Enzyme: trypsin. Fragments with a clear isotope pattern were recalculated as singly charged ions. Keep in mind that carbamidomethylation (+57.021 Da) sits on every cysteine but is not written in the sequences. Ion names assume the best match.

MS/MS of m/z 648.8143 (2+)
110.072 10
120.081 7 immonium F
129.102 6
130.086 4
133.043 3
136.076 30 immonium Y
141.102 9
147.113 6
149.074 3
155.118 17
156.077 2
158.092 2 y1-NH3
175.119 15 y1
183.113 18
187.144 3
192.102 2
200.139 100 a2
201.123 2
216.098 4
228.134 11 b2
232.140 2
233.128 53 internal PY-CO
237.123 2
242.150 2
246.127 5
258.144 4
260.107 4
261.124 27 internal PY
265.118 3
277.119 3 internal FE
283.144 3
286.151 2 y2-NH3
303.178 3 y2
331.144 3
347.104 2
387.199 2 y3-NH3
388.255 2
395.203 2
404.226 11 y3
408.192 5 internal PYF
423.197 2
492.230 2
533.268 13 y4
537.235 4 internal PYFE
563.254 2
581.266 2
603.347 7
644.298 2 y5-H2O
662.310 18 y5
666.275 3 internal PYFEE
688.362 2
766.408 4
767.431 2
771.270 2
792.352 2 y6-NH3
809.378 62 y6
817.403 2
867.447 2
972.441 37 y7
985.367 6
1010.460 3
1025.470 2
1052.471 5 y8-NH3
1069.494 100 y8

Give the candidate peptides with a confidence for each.
  NIPYFEETQR (99%)

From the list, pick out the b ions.
b2.

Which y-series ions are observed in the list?
y1, y2, y3, y4, y5, y6, y7 and y8.

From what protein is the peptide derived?
Very-long-chain (3R)-3-hydroxyacyl-CoA dehydratase (LOC118274118, A0A9R0DBV2, Spodoptera frugiperda), residues 306 to 315; number of other genes with the same peptide: 2.